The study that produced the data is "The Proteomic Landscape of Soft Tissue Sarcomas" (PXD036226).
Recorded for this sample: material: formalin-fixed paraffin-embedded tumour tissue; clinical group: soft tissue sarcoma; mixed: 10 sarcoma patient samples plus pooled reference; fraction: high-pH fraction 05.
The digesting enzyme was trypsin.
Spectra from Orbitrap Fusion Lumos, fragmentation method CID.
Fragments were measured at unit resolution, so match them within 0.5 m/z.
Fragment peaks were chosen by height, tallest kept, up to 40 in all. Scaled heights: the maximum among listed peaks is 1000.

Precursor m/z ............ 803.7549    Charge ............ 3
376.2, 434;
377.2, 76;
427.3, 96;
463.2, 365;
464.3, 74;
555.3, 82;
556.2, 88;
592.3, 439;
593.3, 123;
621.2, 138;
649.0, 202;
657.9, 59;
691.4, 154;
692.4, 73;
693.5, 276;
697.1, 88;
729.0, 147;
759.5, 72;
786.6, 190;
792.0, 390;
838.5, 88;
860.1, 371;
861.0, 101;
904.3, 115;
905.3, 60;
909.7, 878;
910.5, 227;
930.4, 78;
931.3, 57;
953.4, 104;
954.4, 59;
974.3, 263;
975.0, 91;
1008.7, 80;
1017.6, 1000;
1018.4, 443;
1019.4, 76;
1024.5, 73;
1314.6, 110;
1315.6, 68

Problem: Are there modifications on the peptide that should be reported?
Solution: Yes. To report: a TMT 6/10/11-plex tag on the N-terminus, oxidation on M3 and a TMT 6/10/11-plex tag on K18.

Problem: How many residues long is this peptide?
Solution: Number of residues: 18.

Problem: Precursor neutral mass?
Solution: A neutral mass of 2408.243 Da follows from (m/z − 1.00728) × 3.

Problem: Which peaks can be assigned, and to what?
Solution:
376.2,y1
463.2,y2
592.3,y3
691.4,y4
838.5,y5
953.4,y6
1024.5,y7
697.1,y11²⁺
621.2,b3
904.3,b6
1314.6,b10
657.9,b10²⁺
693.5,b11²⁺
729.0,b12²⁺
786.6,b13²⁺
860.1,b14²⁺
909.7,b15²⁺
974.3,b16²⁺
1017.6,b17²⁺
1008.7,b17-H2O²⁺
377.2,y1+i
464.3,y2+i
593.3,y3+i
692.4,y4+i
905.3,b6+i
954.4,y6+i
1315.6,b10+i

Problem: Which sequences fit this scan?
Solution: (+229.16)-DEM(+15.99)PADLPSLAADFVESK(+229.16) (fairly confident) or (+229.16)-DEMP(+15.99)ADLPSLAADFVESK(+229.16) (doubtful)
Localization is not certain.

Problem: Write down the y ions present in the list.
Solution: y1, y2, y3, y4, y5, y6, y7 and y11.

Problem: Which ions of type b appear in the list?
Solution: b3, b6, b10, b11, b12, b13, b14, b15, b16 and b17.

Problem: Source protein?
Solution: Albumin (ALB, P02768), residues 320 to 337.

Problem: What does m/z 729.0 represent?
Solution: The annotation at m/z 729.0 is b12²⁺, which stands for the first 12 residues (DEMPADLPSLAA), charge 2+.